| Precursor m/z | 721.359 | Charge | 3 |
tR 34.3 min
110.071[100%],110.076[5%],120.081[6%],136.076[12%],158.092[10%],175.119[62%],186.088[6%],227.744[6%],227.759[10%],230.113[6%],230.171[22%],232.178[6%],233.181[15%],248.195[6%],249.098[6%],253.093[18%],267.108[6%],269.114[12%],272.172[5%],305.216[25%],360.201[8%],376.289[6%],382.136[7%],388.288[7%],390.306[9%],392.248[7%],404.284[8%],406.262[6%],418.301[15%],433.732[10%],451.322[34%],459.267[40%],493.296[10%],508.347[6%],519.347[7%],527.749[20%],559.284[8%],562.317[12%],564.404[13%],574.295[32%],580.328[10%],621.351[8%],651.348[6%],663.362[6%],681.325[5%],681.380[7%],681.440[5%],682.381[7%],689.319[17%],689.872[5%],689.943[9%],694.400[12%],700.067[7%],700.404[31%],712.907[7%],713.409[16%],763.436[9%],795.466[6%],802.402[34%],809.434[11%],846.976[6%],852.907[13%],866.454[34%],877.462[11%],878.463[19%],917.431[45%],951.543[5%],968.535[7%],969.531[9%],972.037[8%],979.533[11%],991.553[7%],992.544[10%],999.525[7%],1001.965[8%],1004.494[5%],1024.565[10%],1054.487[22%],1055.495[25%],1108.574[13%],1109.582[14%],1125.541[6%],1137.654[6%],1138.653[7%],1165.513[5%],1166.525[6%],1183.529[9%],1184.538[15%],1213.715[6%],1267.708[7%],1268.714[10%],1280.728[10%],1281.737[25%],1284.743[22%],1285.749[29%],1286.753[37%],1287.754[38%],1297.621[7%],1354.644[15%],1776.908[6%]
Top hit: [TMTpro]-STSTQGLEHDLDDVNAR [very strong]
Mods: a TMTpro tag on the N-terminus
Chemical formula: C82[13C]7H145N25[15N]2O35
Theoretical neutral mass: 2161.0572 Da
Backbone bonds with an ion: 15 of 16
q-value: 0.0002
Protein: Dystonin (DST, Q03001)
Location: 5356-5372
Species: Homo sapiens
Neutral mass: 2161.055 Da
Order not fixed by the main ion series: N15-A16
Matched peaks:
imm H	110.071
y1-NH3	158.092
y1	175.119
whole tag	305.216
y3	360.201
EHD internal	382.136
b1	392.248
y4	459.267
b2	493.296
y9++	527.749
b3-H2O	562.317
y5	574.295
b3	580.328
b4-H2O	663.362
b4	681.380
y6	689.319
y7	802.402
b5	809.434
b6	866.454
y8	917.431
a7	951.543
b7	979.533
y9	1054.487
y9 isotope	1055.495
b8	1108.574
b8 isotope	1109.582
y10-H2O	1165.513
y10-NH3	1166.525
y10	1183.529

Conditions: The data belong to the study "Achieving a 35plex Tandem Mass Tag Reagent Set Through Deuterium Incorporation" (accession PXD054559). The sample analysed here came from Homo sapiens. The sample: material: cells. Digestion of the proteins employed trypsin. Ion dissociation was performed by HCD.